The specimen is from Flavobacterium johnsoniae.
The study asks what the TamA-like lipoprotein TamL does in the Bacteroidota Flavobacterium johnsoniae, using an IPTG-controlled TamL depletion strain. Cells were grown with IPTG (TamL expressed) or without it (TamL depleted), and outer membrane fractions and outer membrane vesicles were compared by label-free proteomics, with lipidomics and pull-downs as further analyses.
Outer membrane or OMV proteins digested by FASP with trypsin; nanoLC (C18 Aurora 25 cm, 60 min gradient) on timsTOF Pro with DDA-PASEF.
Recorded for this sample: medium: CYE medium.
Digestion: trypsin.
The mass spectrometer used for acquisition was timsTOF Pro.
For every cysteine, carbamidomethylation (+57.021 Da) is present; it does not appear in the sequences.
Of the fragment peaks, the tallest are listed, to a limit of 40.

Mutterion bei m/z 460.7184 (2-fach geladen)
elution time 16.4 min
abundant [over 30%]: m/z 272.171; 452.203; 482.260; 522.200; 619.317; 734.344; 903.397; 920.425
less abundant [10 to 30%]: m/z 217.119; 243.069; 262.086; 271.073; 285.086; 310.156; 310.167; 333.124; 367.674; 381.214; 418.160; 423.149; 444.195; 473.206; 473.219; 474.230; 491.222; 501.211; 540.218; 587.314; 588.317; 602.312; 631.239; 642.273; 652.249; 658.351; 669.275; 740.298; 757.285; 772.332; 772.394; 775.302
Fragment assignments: y(3) +FSK = 381.214, y(4) +T = 482.260, y(5) +H = 619.317, y(5)^2+ = 310.167, y(6) +D = 734.344, y(6)^2+ = 367.674, b(4) = 540.218, y(2)-NH3 = 217.119, b(5)-H2O = 669.275, parent-NH3^2+ = 452.203, parent = 920.425, internal-DHTF = 501.211
Rank 1: WDHTFSK
Confidence in the match: 99%
Mods: none
Elemental formula: C43H57N11O12
Theoretical neutral mass: 919.4188 Da
Error: +3.7 ppm
Explained intensity: 38%
Bond coverage: 4 of 6
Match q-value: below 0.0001
Protein: TonB-dependent receptor, plug (Fjoh_1438, A5FJZ8)
Precursor neutral mass: 919.422 Da
Further peaks fit a co-eluting peptide: M[Oxidation]NALSDPR (2+), giving b(2) = 262.086, y(2) = 272.171, b(3) = 333.124, y(4) = 474.230, y(5) = 587.314, y(6) = 658.351, y(7) = 772.394